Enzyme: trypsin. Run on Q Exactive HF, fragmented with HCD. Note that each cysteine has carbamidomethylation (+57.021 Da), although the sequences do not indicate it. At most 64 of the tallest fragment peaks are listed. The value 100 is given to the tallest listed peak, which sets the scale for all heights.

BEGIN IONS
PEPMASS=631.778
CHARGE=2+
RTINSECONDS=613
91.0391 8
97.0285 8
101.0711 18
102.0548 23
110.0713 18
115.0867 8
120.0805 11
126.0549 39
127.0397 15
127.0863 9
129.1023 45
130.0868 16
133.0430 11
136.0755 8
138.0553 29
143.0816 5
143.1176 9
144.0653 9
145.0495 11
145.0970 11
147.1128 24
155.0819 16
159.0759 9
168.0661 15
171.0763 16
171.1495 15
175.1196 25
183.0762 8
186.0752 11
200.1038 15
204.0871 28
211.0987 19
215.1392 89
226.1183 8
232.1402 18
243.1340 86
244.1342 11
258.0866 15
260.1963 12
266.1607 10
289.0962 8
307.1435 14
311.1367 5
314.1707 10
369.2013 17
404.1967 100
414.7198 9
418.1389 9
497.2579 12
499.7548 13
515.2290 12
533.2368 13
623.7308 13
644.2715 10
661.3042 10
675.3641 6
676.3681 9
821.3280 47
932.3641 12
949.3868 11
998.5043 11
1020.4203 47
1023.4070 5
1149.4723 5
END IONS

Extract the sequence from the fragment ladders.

For the precursor at m/z 631.778 in charge state 2+, the neutral mass is 1261.541 Da.

The y-ion series, read from the C-terminus, with a start of 19.018 (water plus a proton):
y1 147.1128: +128.0950 = K
y2 307.1435: +160.0307 = C(+57.02)
y3 404.1967: +97.0532 = P
y4 533.2368: +129.0401 = E
y5 661.3042: +128.0674 = Q
y6 821.3280: +160.0238 = C(+57.02)
y7 949.3868: +128.0588 = Q
y8 1020.4203: +71.0335 = A
y9 1149.4723: +129.0520 = E
Subtracting the last y ion from MH+: 113.08 = L/I

The b series goes from the N-terminus, and its starting value is a proton (1.007):
b2 243.1340: +242.1267 = a gap (could be E + L/I, or K + N, in either order)
b3 314.1707: +71.0367 = A

LEAQCQEPCK matches; calculated mass 1261.543 Da. Caveat: nothing in these steps tells L from I.

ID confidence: near certain, 99%
Interpreted peaks: 147.1128 y1, 307.1435 y2, 404.1967 y3, 533.2368 y4, 661.3042 y5, 821.3280 y6, 949.3868 y7, 1020.4203 y8, 1149.4723 y9, 243.1340 b2, 314.1707 b3, 129.1023 y1-H2O, 130.0868 y1-NH3, 515.2290 y4-H2O, 644.2715 y5-NH3, 932.3641 y7-NH3, 215.1392 a2, 200.1038 int AQ, 289.0962 int QC, 418.1389 int CQE, 101.0711 immonium Q, 102.0548 immonium E, 133.0430 immonium C(cam)